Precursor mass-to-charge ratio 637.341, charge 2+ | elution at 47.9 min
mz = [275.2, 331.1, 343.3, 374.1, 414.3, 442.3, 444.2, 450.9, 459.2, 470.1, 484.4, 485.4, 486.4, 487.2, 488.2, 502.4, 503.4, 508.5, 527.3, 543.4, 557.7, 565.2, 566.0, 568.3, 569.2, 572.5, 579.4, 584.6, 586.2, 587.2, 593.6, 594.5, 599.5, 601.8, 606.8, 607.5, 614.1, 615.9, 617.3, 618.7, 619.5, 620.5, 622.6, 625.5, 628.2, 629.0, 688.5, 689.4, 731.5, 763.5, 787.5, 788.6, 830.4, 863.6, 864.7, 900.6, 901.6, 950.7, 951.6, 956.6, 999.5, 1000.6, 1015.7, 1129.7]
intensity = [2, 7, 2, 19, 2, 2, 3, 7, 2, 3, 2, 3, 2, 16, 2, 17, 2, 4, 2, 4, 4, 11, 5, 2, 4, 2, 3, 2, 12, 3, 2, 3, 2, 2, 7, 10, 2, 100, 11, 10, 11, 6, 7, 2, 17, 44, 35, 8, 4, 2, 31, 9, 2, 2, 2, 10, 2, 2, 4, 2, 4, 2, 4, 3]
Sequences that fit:
1. [Carbamyl]-TNDLVADQVKK (very likely, 85%)
Modifications: carbamylation on the N-terminus
Calculated monoisotopic mass: 1272.6674 Da
Bonds covered: 8 of 10
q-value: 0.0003
Protein match: Triosephosphate isomerase (tpiA, P27876)
Position in protein: 139-149
Organism: Bacillus subtilis
Precursor neutral mass: 1272.667 Da
Order not fixed by the main ion series: Q8-V9
Annotation:
275.2: y2
374.1: b3
459.2: a4
470.1: b4-NH3
485.4: y4-NH3
487.2: b4
488.2: b4 isotope
502.4: y4
503.4: y4 isotope
508.5: y9 2+
565.2: y10 2+
568.3: b5-H2O
569.2: b5-NH3
586.2: b5
587.2: b5 isotope
599.5: y5-H2O
617.3: y5
628.2: precursor-H2O 2+
688.5: y6
689.4: y6 isotope
787.5: y7
788.6: y7 isotope
900.6: y8
901.6: y8 isotope
999.5: b9
1000.6: b9 isotope
1015.7: y9
1129.7: y10

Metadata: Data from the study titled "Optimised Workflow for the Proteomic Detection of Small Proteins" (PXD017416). Sample source (organism): Bacillus subtilis subsp. subtilis str. 168. Experimental condition: strain: 168 trp+; material: cells; extract: Lys-C digest; method: LTQ Orbitrap Elite, CID. Peptide fragmentation: CID. Fragment tolerance: 0.5 m/z.